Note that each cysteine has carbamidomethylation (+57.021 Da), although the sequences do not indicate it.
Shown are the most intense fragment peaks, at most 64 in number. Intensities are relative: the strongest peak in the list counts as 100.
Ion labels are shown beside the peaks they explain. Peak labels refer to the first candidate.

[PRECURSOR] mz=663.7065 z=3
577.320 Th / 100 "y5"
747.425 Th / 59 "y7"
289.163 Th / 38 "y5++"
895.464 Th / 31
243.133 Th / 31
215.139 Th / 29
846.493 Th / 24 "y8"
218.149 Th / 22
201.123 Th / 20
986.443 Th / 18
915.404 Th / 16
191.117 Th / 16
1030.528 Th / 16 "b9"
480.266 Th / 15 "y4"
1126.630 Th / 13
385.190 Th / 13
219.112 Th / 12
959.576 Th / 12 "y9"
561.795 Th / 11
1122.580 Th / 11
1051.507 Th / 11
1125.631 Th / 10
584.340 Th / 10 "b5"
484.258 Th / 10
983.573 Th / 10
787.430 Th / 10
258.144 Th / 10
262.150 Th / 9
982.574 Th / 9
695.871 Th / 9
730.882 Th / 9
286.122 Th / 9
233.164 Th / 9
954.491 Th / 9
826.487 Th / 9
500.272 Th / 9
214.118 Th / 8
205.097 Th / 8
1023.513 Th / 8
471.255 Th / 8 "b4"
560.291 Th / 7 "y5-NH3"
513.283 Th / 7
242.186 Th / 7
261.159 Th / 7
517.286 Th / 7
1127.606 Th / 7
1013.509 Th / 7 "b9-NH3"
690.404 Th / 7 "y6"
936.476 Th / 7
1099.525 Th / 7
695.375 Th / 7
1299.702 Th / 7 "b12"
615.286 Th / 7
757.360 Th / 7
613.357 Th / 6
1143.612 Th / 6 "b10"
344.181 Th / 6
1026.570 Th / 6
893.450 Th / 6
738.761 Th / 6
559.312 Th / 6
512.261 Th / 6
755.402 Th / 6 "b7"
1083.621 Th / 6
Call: DNKLLGNFQLVGIPPAHR (very strong)
Mods: none
Matched intensity: 38%
Cleavages seen: 9 of 17
From protein: Iron-sulfur cluster biogenesis chaperone, mitochondrial (CTHT_0033740, G0S5V3)
Residues: 484-501
Organism: Chaetomium thermophilum
Residues whose order the peaks leave open: D1-L4, G6-N7, F8-Q9, P15-R18
Probable second peptide in the scan: FAEETGGQALAGGWTHDSR [z=3] - b2 219.112, y2 262.150, y5 615.286, y8 915.404, y9 986.443, y10 1099.525

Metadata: The biological source of the sample is Thermochaetoides thermophila. Sample details: material: purified mitochondrial complex I. The digestion used trypsin. Spectra were acquired by HCD fragmentation; the instrument was Orbitrap Fusion Lumos.